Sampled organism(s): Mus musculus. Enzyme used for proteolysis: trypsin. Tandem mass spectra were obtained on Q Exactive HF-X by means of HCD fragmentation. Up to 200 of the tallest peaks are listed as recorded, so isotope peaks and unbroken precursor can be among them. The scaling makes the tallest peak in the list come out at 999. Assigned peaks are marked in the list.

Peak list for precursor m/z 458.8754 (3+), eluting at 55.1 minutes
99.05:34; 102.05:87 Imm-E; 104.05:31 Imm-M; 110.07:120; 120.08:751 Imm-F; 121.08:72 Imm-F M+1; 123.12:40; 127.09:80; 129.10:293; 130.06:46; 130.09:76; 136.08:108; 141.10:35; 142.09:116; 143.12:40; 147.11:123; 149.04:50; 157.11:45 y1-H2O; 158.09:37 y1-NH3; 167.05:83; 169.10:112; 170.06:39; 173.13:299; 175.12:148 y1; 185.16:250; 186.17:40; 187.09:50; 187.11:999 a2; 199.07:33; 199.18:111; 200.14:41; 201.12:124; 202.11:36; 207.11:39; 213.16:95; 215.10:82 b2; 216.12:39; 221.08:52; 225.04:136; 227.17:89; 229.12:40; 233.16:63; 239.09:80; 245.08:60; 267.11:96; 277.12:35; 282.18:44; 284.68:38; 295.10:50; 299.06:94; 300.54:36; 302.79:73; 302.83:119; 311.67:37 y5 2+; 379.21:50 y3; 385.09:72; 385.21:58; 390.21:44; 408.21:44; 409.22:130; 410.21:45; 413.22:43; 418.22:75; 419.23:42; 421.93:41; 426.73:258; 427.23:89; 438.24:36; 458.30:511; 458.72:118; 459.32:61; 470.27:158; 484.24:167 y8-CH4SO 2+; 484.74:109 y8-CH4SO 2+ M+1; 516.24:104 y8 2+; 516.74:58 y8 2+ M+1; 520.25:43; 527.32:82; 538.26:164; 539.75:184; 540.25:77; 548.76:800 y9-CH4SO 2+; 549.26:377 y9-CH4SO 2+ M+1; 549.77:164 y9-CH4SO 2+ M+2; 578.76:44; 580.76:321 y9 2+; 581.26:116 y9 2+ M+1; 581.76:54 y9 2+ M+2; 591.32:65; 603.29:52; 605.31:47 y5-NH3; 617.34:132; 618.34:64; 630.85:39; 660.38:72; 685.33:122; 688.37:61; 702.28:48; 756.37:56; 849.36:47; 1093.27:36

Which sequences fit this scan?
#1 DVEDM(ox)FSRFGR	99%

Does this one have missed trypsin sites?
1, on the C-terminal side of R8.

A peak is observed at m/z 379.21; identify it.
m/z 379.21 corresponds to y3, i.e. the last 3 residues (FGR), charge 1+.

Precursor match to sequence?
Compared with the calculated m/z (458.8751), the error amounts to +0.7 ppm.

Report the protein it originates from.
ELAV-like protein 1 (Elavl1, P70372), residues 121 to 131.